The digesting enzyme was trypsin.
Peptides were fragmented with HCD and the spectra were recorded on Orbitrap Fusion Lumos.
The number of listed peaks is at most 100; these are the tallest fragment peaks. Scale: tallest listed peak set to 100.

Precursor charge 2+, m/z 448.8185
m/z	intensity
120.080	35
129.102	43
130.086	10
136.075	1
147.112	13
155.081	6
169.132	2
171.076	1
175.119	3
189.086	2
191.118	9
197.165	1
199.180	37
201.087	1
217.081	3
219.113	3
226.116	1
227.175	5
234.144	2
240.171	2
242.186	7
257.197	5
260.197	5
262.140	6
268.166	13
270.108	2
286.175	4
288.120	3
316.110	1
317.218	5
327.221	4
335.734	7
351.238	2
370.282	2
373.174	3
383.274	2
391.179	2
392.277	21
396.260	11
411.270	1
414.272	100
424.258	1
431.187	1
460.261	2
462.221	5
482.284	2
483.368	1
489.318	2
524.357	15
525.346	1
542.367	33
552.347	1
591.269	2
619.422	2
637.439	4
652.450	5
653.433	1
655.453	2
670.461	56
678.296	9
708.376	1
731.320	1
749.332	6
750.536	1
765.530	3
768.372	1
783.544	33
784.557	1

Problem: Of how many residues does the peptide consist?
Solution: 8 residues in total.

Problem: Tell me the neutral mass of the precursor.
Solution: It comes to 895.622 Da, via (m/z − 1.00728) × 2.

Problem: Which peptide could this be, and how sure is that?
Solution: ILKKPGLK - 0.99

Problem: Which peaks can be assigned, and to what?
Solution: 129.102 y1-H2O; 130.086 y1-NH3; 147.112 y1; 155.081 PG internal; 199.180 a2; 227.175 b2; 242.186 b4^2; 257.197 KK internal; 260.197 y2; 268.166 PGL internal; 317.218 y3; 327.221 y6-NH3^2; 335.734 y6^2; 370.282 LKK internal; 392.277 y7^2; 396.260 y4-H2O; 411.270 KKPG internal; 414.272 y4; 483.368 b4; 542.367 y5; 637.439 b6; 653.433 y6-NH3; 670.461 y6; 783.544 y7

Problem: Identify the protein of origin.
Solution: Estradiol 17 beta-dehydrogenase 5 (Akr1c6, P70694), residues 176 to 183.

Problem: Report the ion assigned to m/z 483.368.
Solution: The peak at m/z 483.368 is assigned to b4, which represents the first 4 residues (ILKK), charge 1+.

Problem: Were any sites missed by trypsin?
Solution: The chain stayed uncut after K3, which makes 1.

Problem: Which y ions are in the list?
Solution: y1, y2, y3, y4, y5, y6 and y7.